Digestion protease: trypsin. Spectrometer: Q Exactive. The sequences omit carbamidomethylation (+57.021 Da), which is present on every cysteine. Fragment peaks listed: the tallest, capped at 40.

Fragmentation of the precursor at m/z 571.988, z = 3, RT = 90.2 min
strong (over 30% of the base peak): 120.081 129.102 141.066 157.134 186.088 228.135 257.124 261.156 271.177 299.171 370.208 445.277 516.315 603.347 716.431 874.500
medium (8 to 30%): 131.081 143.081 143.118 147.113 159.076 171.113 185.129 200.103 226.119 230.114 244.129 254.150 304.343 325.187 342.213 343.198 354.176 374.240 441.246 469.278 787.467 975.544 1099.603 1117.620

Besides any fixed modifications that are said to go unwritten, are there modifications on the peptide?
No reportable modification.

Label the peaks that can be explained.
y1 = 147.11; y2 = 261.16; y2^2 = 131.08; y3 = 374.24; y4 = 445.28; y5 = 516.32; y6 = 603.35; y7 = 716.43; y8 = 787.47; y9 = 874.50; y10 = 975.54; y12 = 1117.62; b3 = 186.09; b4 = 299.17; b5 = 370.21; b6 = 469.28; y1-H2O = 129.10; y2-NH3 = 244.13; y12-H2O = 1099.60; a4 = 271.18; a5 = 342.21; SA-H2O internal = 141.07; AA internal = 143.08; AV-CO internal = 143.12; AI-CO internal = 157.13; SA internal = 159.08; AV internal = 171.11; AI internal = 185.13; QA internal = 200.10; VQ internal = 228.14; SAA internal = 230.11; ALSA internal = 343.20

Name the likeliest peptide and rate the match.
#1 GGAIAVQAATSALSAALNK (prob. 99%)

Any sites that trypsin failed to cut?
Zero.

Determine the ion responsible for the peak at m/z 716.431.
The ion y7 gives the peak at m/z 716.431; it corresponds to the last 7 residues (LSAALNK), charge 1+.